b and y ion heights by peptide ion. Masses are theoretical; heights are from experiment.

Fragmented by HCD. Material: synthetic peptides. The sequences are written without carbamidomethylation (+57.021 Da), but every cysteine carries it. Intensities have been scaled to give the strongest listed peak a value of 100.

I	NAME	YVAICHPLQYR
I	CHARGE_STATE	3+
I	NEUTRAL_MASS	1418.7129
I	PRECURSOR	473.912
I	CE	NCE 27
[579.298,100.0] y9++
[676.378,32.6] y5
[487.237,20.7] y7++
[628.832,17.2] y10++
[263.139,11.3] b2
[543.779,9.7] y8++
[813.437,9.7] y6
[973.467,7.3] y7
[407.222,7.1] y6++
[338.692,2.5] y5++
[466.241,1.9] y3
[334.176,1.6] b3
[338.182,1.4] y2
[175.119,1.1] y1
[1086.551,0.4] y8

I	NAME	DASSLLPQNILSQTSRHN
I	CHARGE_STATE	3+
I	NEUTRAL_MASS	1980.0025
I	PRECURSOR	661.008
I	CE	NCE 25
[697.860,100.0] y12++
[754.402,43.8] y13++
[897.977,23.7] y16++
[854.460,18.0] y15++
[810.944,16.6] y14++
[187.071,10.2] b2
[474.219,6.0] b5
[649.334,6.0] y11++
[587.304,5.8] b6
[274.103,4.8] b3
[829.391,1.9] y7
[361.135,1.6] b4
[942.475,1.5] y8
[585.305,1.1] y10++
[614.300,0.7] y5
[133.061,0.7] y1
[513.253,0.5] y4
[270.120,0.5] y2
[742.359,0.5] y6
[471.741,0.5] y8++
[1394.714,0.3] y12
[1169.602,0.3] y10
[426.221,0.3] y3

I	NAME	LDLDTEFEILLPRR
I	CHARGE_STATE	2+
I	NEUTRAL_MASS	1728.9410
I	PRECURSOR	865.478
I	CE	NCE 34
[751.422,100.0] y12++
[637.367,91.1] y10++
[175.119,21.0] y1
[522.322,16.7] y8++
[428.273,15.6] y3
[229.118,14.7] b2
[808.936,8.6] y13++
[767.525,8.0] y6
[654.441,6.8] y5
[541.357,6.6] y4
[1043.636,6.5] y8
[896.568,6.3] y7
[694.880,5.1] y11++
[963.431,4.9] b8
[1172.679,4.1] y9
[457.229,4.0] b4
[687.320,4.0] b6
[586.843,3.9] y9++
[1555.837,3.2] b13
[1273.726,2.9] y10
[342.202,2.8] b3
[1076.515,2.8] b9
[834.388,2.7] b7
[1388.753,2.6] y11
[448.787,2.1] y7++
[558.277,1.7] b5

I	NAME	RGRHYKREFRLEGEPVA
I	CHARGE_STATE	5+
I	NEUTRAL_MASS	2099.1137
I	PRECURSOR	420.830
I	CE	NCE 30
[605.656,100.0] b14+++
[638.006,25.2] b15+++
[562.641,13.5] b13+++
[185.619,8.2] b3++
[543.634,8.0] b12+++
[318.855,3.5] b7+++
[462.925,3.1] b10+++
[370.231,2.6] b3
[361.869,2.4] b8+++
[542.300,2.3] b8++
[477.778,2.0] b7++
[189.123,1.5] y2
[399.728,1.4] b6++
[254.149,1.3] b4++
[509.272,1.3] y9++
[500.620,1.2] b11+++
[214.130,1.0] b2
[410.892,0.7] b9+++

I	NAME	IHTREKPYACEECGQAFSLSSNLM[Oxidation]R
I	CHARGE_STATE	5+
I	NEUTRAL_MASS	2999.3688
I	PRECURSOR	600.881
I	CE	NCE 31
[723.345,100.0] y6
[757.856,81.4] b12++
[930.412,58.8] b15++
[636.313,53.1] y5
[693.335,49.1] b11++
[965.930,42.2] b16++
[866.383,40.8] b14++
[549.281,39.6] y4
[251.150,35.9] b2
[923.461,35.1] y8
[837.872,29.6] b13++
[435.238,27.9] y3
[836.429,24.5] y7
[322.154,23.9] y2
[175.119,23.1] y1
[628.814,21.4] b10++
[644.289,20.3] b16+++
[620.610,19.0] b15+++
[765.437,15.8] b6
[577.924,15.3] b14+++
[505.573,15.0] b12+++
[548.799,12.4] b9++
[462.559,10.4] b11+++
[558.917,10.1] b13+++
[743.842,9.6] y13++
[917.416,8.1] y23+++
[1039.465,7.9] b17++
[513.280,7.9] b8++
[1070.530,5.5] y9
[635.316,4.7] y11++
[362.176,4.6] y6++
[275.144,4.2] y4++

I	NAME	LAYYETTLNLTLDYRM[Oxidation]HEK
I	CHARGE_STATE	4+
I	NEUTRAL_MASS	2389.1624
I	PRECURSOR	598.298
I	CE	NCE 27
[718.354,100.0] y11++
[604.790,44.3] y9++
[661.332,39.2] y10++
[774.896,36.2] y12++
[185.128,20.6] b2
[825.419,19.3] y13++
[147.113,14.8] y1
[875.943,14.7] y14++
[940.465,13.9] y15++
[440.211,13.7] y6++
[348.192,8.2] b3
[554.266,7.3] y8++
[1021.996,6.7] y16++
[640.298,6.5] b5

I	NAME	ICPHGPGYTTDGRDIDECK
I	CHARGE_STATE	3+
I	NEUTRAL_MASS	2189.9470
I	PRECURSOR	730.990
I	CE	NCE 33
[842.368,100.0] y15++
[959.423,84.1] y17++
[496.727,79.6] y8++
[307.143,64.8] y2
[147.113,42.5] y1
[813.857,38.5] y14++
[274.122,34.5] b2
[992.447,31.5] y8
[436.186,15.6] y3
[910.897,15.4] y16++
[1107.474,12.2] y9
[565.255,9.1] b5
[664.297,8.3] y5

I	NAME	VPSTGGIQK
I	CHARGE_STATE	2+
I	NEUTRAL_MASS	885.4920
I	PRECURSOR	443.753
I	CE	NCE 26
[394.219,100.0] y8++
[690.378,24.9] y7
[787.431,13.3] y8
[603.346,7.6] y6
[197.128,6.2] b2
[502.298,4.0] y5
[385.208,3.9] b4
[147.113,2.4] y1
[275.171,1.4] y2
[445.277,0.8] y4
[284.160,0.8] b3
[612.335,0.7] b7
[740.394,0.6] b8
[499.251,0.4] b6
[345.693,0.3] y7++
[388.255,0.2] y3
[302.177,0.2] y6++
[442.230,0.1] b5

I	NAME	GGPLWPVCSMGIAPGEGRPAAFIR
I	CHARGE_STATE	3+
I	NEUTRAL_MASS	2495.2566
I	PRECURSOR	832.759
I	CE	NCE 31
[993.506,100.0] y19++
[511.266,12.3] b5
[212.103,12.3] b3
[1086.546,12.2] y20++
[325.187,8.6] b4
[895.445,8.0] y17++
[944.980,5.6] y18++
[815.430,5.6] y16++
[175.119,5.5] y1
[706.394,4.3] y14++
[674.398,2.9] y6
[621.341,2.7] y12++
[771.914,2.6] y15++
[887.521,2.3] y8
[585.823,2.1] y11++
[444.264,1.5] y8++
[1170.638,1.2] y11
[1143.088,1.0] y21++
[677.883,0.7] y13++
[707.388,0.6] b7
[1241.675,0.5] y12
[288.203,0.4] y2

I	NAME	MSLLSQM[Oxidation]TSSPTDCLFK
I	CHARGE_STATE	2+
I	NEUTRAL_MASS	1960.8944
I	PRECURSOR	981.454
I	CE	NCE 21
[880.423,100.0] y7
[1517.661,91.6] y13
[1054.487,60.1] y9
[1155.535,52.9] y10
[815.876,50.8] y14++
[967.455,50.1] y8
[332.164,47.7] b3
[1302.570,45.8] y11
[872.418,44.2] y15++
[445.248,39.5] b4
[1430.629,34.0] y12
[759.334,27.9] y13++
[294.181,24.8] y2
[147.113,21.5] y1
[807.374,21.5] b7
[908.422,21.3] b8
[567.296,17.2] y4
[660.339,14.7] b6
[995.454,14.6] b9
[1082.486,14.5] b10
[682.323,14.2] y5
[532.280,13.3] b5
[715.818,12.0] y12++
[1395.613,10.9] b13
[915.934,7.2] y16++
[1815.796,7.0] b16
[1555.644,6.4] b14

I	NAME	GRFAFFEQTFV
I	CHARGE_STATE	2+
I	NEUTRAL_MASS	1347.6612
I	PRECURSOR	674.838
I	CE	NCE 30
[1084.521,100.0] b9
[265.155,99.7] y2
[855.415,90.4] b7
[983.473,79.8] b8
[726.372,59.0] b6
[579.304,53.8] b5
[542.764,30.3] b9++
[428.211,25.0] b7++
[432.235,24.6] b4
[118.086,14.8] y1
[366.202,11.1] y3

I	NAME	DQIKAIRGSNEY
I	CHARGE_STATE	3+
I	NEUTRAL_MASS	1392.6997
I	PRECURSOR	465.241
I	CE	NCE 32
[182.081,100.0] y1
[244.093,73.3] b2
[542.299,42.2] b10++
[606.820,23.4] b11++
[969.548,11.1] b9
[357.177,7.6] b3
[485.272,6.2] b4
[485.277,6.2] b9++
[413.251,3.7] b7++
[556.309,2.6] b5
[1083.591,2.5] b10